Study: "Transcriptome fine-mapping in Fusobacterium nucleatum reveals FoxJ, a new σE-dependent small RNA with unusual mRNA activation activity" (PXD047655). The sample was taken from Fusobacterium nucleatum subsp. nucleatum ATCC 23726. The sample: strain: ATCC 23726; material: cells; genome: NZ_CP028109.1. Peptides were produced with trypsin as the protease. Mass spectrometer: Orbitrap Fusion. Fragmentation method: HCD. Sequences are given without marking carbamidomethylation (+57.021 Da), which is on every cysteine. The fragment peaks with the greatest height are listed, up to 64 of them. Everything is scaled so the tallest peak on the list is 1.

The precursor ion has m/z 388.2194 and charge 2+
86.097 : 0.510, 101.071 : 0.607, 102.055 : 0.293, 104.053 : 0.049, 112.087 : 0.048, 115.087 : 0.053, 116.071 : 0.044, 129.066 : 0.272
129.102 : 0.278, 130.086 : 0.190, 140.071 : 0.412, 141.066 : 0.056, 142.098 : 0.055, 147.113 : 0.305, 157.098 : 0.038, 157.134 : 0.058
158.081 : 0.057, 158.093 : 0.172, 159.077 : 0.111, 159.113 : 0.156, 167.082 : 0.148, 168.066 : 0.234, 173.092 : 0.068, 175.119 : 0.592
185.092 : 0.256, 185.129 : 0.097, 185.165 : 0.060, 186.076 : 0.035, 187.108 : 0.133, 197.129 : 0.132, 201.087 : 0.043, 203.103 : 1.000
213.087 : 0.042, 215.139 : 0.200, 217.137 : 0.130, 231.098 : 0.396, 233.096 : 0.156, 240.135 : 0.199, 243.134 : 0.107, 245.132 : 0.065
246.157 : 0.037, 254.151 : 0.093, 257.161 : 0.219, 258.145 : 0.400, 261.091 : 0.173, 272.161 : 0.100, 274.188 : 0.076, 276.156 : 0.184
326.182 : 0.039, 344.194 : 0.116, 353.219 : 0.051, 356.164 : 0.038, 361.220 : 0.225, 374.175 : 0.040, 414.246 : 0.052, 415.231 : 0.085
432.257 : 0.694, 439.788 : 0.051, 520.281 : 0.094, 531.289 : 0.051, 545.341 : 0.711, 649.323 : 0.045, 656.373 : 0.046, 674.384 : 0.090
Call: TEIASVR
Reliability: 0.99
Modifications: none
Precursor mass error: +0.9 ppm
Intensity explained: 61%
Cleavages seen: 6 of 6
Species: Fusobacterium nucleatum
Stretches of unproven order: none
Peak identities: 203.103 (a2); 545.341 (y5); 432.257 (y4); 175.119 (y1); 86.097 (imm(L/I)); 258.145 (int ASV); 231.098 (b2); 102.055 (imm(E)); 361.220 (y3); 257.161 (y2-NH3); 215.139 (int EI-CO); 240.135 (int ASV-H2O); 158.093 (y1-NH3); 159.113 (int SV-CO); 187.108 (int SV); 344.194 (y3-NH3); 159.077 (int AS); 243.134 (int EI); 272.161 (int IAS); 185.129 (int IA); 254.151 (int IAS-H2O); 674.384 (y6); 415.231 (y4-NH3); 274.188 (y2); 157.134 (int IA-CO); 141.066 (int AS-H2O); 414.246 (y4-H2O); 112.087 (imm(R-NH3)); 656.373 (y6-H2O); 213.087 (b2-H2O)